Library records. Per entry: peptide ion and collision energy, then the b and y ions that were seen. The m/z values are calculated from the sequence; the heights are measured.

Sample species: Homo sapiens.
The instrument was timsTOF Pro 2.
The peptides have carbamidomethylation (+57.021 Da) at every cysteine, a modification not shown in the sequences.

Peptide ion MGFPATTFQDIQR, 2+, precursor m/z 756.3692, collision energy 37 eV
303.178[60] (y2)
336.138[48] (b3)
416.262[64] (y3)
531.289[73] (y4)
605.275[19] (b6)
659.347[50] (y5)
706.323[45] (b7)
806.416[100] (y6)
907.463[41] (y7)
981.450[30] (b9)
1008.511[46] (y8)
1079.548[24] (y9)
1176.601[75] (y10)
1380.691[44] (y12)

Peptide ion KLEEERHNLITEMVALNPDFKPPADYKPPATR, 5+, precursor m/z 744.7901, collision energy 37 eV
271.158[42] (y5^2+)
444.257[21] (y4)
541.309[48] (y5)
558.296[23] (y10^2+)
575.304[48] (b9^2+)
606.822[38] (y11^2+)
631.846[100] (b10^2+)
669.404[16] (y6)
746.891[5] (b12^2+)
812.412[35] (b13^2+)
832.468[28] (y7)
850.444[31] (y15^2+)
861.946[33] (b14^2+)
897.464[32] (b15^2+)
907.465[39] (y16^2+)
922.474[22] (b7)
947.495[6] (y8)
954.006[57] (b16^2+)
999.526[21] (y18^2+)
1018.532[33] (y9)
1036.517[20] (b8)
1115.584[43] (y10)
1149.601[28] (b9)
1190.602[31] (b20^2+)
1212.637[26] (y11)

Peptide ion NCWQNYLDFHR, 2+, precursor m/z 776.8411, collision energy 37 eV
459.246[79] (y3)
461.160[53] (b3)
574.273[45] (y4)
589.219[100] (b4)
687.357[45] (y5)
703.262[61] (b5)
850.421[44] (y6)
964.464[36] (y7)
1092.522[47] (y8)
1278.601[39] (y9)

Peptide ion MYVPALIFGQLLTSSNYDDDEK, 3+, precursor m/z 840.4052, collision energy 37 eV
295.111[68] (b2)
391.182[42] (y3)
394.180[46] (b3)
506.209[33] (y4)
621.236[31] (y5)
675.353[41] (b6)
784.300[53] (y6)
788.438[25] (b7)
792.855[53] (y14^2+)
898.342[20] (y7)
935.506[15] (b8)
992.527[23] (b9)
1014.992[66] (y18^2+)
1063.518[100] (y19^2+)
1072.406[62] (y9)
1120.586[47] (b10)
1173.454[60] (y10)
1233.670[16] (b11)
1286.538[24] (y11)
1346.754[36] (b12)
1399.622[29] (y12)

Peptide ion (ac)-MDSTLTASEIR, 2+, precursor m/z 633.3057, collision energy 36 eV
288.203[19] (y2)
289.085[35] (b2)
376.117[7] (b3)
417.246[9] (y3)
477.165[12] (b4)
504.278[33] (y4)
575.315[53] (y5)
590.249[9] (b5)
676.362[100] (y6)
691.297[8] (b6)
789.446[87] (y7)
890.494[18] (y8)
977.526[9] (y9)
1092.553[11] (y10)

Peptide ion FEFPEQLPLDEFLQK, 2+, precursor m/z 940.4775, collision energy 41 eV
277.118[100] (b2)
388.255[46] (y3)
424.187[53] (b3)
664.366[26] (y5)
779.393[28] (y6)
891.425[46] (b7)
989.530[22] (y8)
1102.614[36] (y9)
1345.631[14] (b11)

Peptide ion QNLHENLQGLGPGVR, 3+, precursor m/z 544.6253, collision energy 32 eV
428.262[43] (y4)
485.283[45] (y5)
493.252[46] (b4)
638.841[100] (y12^2+)
651.333[32] (b12^2+)
655.389[96] (y7)
729.378[54] (b14^2+)
736.337[43] (b6)
783.447[20] (y8)

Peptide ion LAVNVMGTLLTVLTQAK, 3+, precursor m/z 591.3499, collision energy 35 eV
447.256[51] (y4)
497.308[51] (b5)
560.340[81] (y5)
659.409[66] (y6)
685.370[54] (b7)
760.456[100] (y7)
873.540[79] (y8)
986.624[46] (y9)
1012.586[13] (b10)

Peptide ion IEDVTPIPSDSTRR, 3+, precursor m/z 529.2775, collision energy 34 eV
243.134[41] (b2)
260.154[27] (y4^2+)
317.667[40] (y5^2+)
358.161[93] (b3)
361.183[20] (y6^2+)
409.709[47] (y7^2+)
432.268[9] (y3)
457.229[24] (b4)
466.251[56] (y8^2+)
514.778[52] (y9^2+)
519.300[100] (y4)
565.302[52] (y10^2+)
614.836[61] (y11^2+)
634.327[50] (y5)
655.330[25] (b6)
672.349[30] (y12^2+)
721.359[13] (y6)
736.871[31] (y13^2+)
818.411[39] (y7)
931.496[10] (y8)
952.499[20] (b9)
1028.548[38] (y9)
1129.596[6] (y10)